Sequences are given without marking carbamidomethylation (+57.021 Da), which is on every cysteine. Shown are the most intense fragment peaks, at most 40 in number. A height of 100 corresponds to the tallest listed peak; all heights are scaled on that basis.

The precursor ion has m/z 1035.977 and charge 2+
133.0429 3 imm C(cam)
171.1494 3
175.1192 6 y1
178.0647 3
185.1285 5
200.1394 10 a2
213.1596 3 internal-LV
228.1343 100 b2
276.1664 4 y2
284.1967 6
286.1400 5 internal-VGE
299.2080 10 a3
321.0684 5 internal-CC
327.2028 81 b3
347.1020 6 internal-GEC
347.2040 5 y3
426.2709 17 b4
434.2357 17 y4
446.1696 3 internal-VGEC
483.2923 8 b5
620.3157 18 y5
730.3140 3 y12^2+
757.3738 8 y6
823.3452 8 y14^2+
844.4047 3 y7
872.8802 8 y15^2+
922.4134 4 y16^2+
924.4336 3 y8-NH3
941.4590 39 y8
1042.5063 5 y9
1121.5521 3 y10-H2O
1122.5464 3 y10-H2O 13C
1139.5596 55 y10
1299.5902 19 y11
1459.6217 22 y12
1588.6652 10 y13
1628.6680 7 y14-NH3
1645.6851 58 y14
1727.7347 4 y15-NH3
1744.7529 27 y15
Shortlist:
  (carb)-ALVVGECCPTPSHWSATR	99%
Protein's organism: Homo sapiens; Residues the ladder does not order: A1-L2

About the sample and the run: Origin (species): Homo sapiens. Recorded for this sample: clinical group: histologically normal; time: adult; material: monocytes; extract: basic reversed-phase peptide fractionation; method: basic reversed-phase fractionation, LTQ Orbitrap Elite; fraction: 12. For these spectra the fragmentation method was HCD.